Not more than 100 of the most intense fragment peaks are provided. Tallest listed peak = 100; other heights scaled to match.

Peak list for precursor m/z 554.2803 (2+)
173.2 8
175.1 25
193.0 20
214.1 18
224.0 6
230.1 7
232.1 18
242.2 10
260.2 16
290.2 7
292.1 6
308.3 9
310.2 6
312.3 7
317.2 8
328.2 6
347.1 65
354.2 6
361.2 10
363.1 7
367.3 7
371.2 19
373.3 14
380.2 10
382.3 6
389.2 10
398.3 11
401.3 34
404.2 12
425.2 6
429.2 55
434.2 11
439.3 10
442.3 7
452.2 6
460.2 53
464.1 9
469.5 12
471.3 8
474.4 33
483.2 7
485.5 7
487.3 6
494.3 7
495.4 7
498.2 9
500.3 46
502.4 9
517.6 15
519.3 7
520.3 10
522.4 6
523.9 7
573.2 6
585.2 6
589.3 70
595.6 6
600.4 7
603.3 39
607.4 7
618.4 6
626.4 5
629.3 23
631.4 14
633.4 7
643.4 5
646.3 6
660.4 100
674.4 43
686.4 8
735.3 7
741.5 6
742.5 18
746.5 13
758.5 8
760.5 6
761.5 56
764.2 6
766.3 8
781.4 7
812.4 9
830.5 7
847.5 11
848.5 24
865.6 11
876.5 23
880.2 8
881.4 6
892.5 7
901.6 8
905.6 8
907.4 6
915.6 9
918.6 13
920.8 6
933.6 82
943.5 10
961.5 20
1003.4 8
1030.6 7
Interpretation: SSGDSAETLLK
Estimated confidence: 99%
Mods: none
Calculated mass: 1106.5455 Da
Bonds covered: 9 of 10
Source protein: Prefoldin subunit 3 (CGC20_5165, A0A3Q8IC74)
Taxon: Leishmania donovani
Precursor neutral mass: 1106.546 Da
What each peak is:
260.2 → y2
373.3 → y3
474.4 → y4
603.3 → y5
674.4 → y6
761.5 → y7
876.5 → y8
933.6 → y9
175.1 → b2
232.1 → b3
347.1 → b4
434.2 → b5
735.3 → b8
961.5 → b10
242.2 → y2-H2O
214.1 → b3-H2O
487.3 → b6-H2O
830.5 → b9-H2O
943.5 → b10-H2O

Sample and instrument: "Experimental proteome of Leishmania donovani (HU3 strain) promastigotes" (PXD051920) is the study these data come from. Sample: Leishmania donovani. Deep proteome profiling of Leishmania donovani HU3 promastigotes used for proteogenomic re-annotation of the genome, including new protein-coding genes, N-terminal extensions and post-translational modifications. A single cultured sample was digested by different procedures (S-Trap or in-gel, trypsin or chymotrypsin) and analysed by LC-MS/MS; there are no experimental groups. Experimental condition: strain: HU3; material: promastigote cells; time: mid-logarithmic growth phase; medium: RPMI with 10% fetal bovine serum and hemin. The digesting enzyme was trypsin. Tandem mass spectra were obtained on LTQ Orbitrap Velos. Fragment m/z values are accurate only to about 0.5.